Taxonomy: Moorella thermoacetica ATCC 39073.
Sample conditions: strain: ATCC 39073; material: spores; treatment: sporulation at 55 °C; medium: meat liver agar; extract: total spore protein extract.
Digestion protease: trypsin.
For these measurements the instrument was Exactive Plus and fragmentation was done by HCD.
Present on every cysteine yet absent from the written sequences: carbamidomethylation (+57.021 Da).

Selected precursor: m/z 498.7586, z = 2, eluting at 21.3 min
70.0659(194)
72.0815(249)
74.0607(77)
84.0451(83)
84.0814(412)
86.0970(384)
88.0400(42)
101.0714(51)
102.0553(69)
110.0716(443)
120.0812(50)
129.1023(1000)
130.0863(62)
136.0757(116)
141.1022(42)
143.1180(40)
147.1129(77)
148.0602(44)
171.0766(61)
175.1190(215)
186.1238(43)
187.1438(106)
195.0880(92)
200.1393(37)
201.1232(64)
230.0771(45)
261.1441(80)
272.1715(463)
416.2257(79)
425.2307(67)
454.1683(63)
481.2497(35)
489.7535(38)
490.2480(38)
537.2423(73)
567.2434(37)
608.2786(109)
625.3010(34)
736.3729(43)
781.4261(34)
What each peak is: imm. E-H2O 84.0451, imm. K-NH3 84.0814, imm. L/I 86.0970, imm. D 88.0400, imm. E 102.0553, imm. H 110.0716, y1 148.0602, b2 195.0880, y2 261.1441, b8-H2O++ 416.2257, b8++ 425.2307, precursor-H2O++ 489.7535, precursor-NH3++ 490.2480, b5 537.2423, b6 608.2786, b7 736.3729
ID: HGLNDAKLE (confidence 99%)
Mods: none | Formula: C42H69N13O15 | Theoretical neutral mass: 995.5036 Da | Mass error: -1.0 ppm | Intensity explained: 40% | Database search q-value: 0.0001 | Order not fixed by the main ion series: H1-G2, L3-D5